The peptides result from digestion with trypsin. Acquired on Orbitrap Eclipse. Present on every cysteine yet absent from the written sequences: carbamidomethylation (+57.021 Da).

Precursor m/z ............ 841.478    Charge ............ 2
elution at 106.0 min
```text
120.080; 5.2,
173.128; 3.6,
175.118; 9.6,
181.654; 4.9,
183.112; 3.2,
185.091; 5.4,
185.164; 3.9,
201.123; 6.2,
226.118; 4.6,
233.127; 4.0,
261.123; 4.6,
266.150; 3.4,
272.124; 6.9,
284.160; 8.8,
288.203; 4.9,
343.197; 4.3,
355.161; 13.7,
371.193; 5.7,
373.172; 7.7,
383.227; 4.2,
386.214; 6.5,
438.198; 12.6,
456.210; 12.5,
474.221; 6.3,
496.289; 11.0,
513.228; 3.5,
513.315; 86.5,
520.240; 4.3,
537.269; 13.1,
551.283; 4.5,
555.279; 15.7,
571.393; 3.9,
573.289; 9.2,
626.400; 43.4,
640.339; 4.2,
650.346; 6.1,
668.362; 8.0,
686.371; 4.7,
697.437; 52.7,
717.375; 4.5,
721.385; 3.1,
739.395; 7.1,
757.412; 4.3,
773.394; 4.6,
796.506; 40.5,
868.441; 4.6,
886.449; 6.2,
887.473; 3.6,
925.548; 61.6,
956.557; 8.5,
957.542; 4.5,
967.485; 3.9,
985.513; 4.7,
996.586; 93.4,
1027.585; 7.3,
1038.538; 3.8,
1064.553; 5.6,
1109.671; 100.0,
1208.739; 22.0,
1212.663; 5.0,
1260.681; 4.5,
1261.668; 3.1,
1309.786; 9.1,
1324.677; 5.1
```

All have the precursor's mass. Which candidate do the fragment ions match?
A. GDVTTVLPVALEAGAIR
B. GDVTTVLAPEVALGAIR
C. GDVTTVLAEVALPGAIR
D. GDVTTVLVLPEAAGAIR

C
b and y ions that find a matching peak: 11 for A, 13 for B, 19 for C and 11 for D.

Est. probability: 99%
Marked peaks:
ion	m/z
y1	175.118
y2	288.203
y5	513.315
y6	626.400
y7	697.437
y8	796.506
y9	925.548
y10	996.586
y11	1109.671
y12	1208.739
y13	1309.786
b3	272.124
b4	373.172
b5	474.221
b6	573.289
b7	686.371
b8	757.412
b9	886.449
b10	985.513
y5-NH3	496.289
b4-H2O	355.161
b5-H2O	456.210
b6-H2O	555.279
b7-H2O	668.362
b8-H2O	739.395
b9-H2O	868.441
b11-H2O	1038.538
VT-CO internal	173.128
VT-H2O internal	183.112
VT internal	201.123
PGA internal	226.118
AEVA internal	371.193